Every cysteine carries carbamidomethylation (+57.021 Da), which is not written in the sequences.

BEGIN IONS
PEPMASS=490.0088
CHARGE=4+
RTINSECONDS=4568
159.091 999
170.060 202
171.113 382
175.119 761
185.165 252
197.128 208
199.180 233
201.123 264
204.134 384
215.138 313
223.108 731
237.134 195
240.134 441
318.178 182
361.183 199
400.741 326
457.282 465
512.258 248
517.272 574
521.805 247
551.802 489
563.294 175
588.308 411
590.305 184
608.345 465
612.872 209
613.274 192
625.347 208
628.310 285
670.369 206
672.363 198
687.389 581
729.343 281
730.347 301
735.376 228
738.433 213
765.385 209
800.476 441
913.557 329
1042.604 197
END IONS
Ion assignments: immonium W (159.091), y6 (687.389), y8(2+) (457.282), y7 (800.476), y2 (204.134), b2 (171.113), y8 (913.557), y7(2+) (400.741), b7 (729.343), y9(2+) (521.805), y13(2+) (765.385), y6-17 (670.369), y11(2+) (672.363), y9 (1042.604), y3 (318.178)
Candidates, best first:
#1 AVEKDADWELINRVNGK [0.99]
Chemical formula: C85H137N25O28; Matched intensity: 40%; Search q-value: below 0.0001; Protein match: Vitamin B12-dependent ribonucleotide reductase (nrdJ, Q5LRJ1); Location: 402-418; Species: Ruegeria pomeroyi; Order taken from the database: A1-V2, E3-K4, D5-A6, N12-V14, G16-K17

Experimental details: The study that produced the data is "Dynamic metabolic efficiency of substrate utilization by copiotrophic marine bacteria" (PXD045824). Species listed for the study: Alteromonas macleodii and Ruegeria pomeroyi DSS-3. Two copiotrophic marine bacteria, Ruegeria pomeroyi DSS-3 and Alteromonas macleodii MIT1002, were grown in batch culture on glucose, acetate, or both at equal carbon equivalents. Growth, uptake, respiration and gene and protein expression were followed through the growth cycle to understand determinants of bacterial growth and carbon use efficiency. Proteomes of biological triplicates were measured by label-free LC-MS/MS. Conditions of this sample: strain: DSS-3; material: cells; medium: glucose + acetate. The peptides come from proteins digested with trypsin. The data come from Orbitrap Fusion.